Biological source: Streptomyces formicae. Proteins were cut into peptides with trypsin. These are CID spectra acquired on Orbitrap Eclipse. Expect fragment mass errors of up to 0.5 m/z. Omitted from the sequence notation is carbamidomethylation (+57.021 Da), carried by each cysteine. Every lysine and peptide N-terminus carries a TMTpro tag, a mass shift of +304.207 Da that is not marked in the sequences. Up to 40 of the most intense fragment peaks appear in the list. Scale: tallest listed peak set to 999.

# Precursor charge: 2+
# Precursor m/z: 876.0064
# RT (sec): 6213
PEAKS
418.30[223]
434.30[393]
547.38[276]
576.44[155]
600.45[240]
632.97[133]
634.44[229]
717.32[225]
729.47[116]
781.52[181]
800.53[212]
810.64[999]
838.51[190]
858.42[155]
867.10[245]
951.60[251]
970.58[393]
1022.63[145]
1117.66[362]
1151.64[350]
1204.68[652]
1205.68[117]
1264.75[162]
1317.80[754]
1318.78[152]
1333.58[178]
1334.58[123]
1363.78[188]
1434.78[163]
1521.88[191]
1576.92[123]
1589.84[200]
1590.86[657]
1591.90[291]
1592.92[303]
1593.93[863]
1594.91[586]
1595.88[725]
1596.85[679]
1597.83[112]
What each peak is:
  1317.80 y13
  1204.68 y12
  434.30 b1
  970.58 y10
  1117.66 y11
  1151.64 b8
  547.38 b2
  951.60 b6
  867.10 p-H2O++
  600.45 y6
  634.44 b3
  800.53 y8
  838.51 b5
  1363.78 b10
  781.52 b4
  1434.78 b11
  1264.75 b9
  1318.78 y13 M+1
  1022.63 b7
  1576.92 b13
  1205.68 y12 M+1
  729.47 y7
Sequence: ELSFGLAELVAAAR, 99%
Mods: only the fixed ones
Formula: C73[13C]7H132N18[15N]2O23
Theoretical neutral mass: 1749.9950 Da
Mass error: +1.9 ppm
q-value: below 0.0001
Protein match: GTPase Obg (obg, A0A291Q7Q6)
Residues: 321-334
Neutral mass: 1749.998 Da
Order not shown by the fragments: none